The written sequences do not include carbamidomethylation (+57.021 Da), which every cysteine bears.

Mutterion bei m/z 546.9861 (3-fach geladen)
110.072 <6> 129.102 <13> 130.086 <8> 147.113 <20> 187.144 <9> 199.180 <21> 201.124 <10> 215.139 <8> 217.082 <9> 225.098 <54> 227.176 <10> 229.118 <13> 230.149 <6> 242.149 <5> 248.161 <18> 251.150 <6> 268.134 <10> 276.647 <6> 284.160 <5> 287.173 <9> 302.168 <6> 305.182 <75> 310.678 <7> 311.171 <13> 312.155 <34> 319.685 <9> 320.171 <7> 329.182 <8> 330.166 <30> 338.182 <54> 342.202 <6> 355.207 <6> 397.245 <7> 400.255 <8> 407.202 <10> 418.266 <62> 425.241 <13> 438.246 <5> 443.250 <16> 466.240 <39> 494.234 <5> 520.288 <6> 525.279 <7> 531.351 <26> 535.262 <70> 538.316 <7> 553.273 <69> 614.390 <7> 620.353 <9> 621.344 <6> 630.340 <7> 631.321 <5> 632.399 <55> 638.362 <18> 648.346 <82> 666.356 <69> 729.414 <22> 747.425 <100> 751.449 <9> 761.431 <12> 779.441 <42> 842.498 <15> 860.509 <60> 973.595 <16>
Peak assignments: 147.11 [y1] | 248.16 [y2] | 305.18 [y3] | 418.27 [y4] | 531.35 [y5] | 632.40 [y6] | 747.43 [y7] | 860.51 [y8] | 973.60 [y9] | 225.10 [b2] | 338.18 [b3] | 466.24 [b4] | 553.27 [b5] | 666.36 [b6] | 779.44 [b7] | 129.10 [y1-H2O] | 130.09 [y1-NH3] | 230.15 [y2-H2O] | 287.17 [y3-H2O] | 400.26 [y4-H2O] | 201.12 [y4-NH3^2+] | 614.39 [y6-H2O] | 729.41 [y7-H2O] | 842.50 [y8-H2O] | 320.17 [b3-H2O] | 535.26 [b5-H2O] | 268.13 [b5-H2O^2+] | 648.35 [b6-H2O] | 761.43 [b7-H2O] | 438.25 [a4] | 525.28 [a5] | 638.36 [a6] | 751.45 [a7] | 187.14 [internal TL-CO] | 199.18 [internal LL-CO] | 215.14 [internal TL] | 217.08 [internal DT] | 227.18 [internal LL] | 229.12 [internal LD] | 242.15 [internal LQ] | 251.15 [internal HL] | 311.17 [internal LQS-H2O] | 312.16 [internal LDT-H2O] | 329.18 [internal LQS] | 330.17 [internal LDT] | 342.20 [internal LLD] | 443.25 [internal LLDT] | 110.07 [H immonium]
Likeliest peptide: SHLQSLLLDTLLGTK
Est. probability: 99%
PTMs: none
Formula: C73H127N19O23
Calculated mass: 1637.9352 Da
Precursor error: +0.8 ppm
Bonds covered: 13 of 14
Order not shown by the fragments: S1-H2

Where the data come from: Conditions of this sample: run type: standard. Fragmentation was carried out by HCD. These are synthetic peptides, not a digest.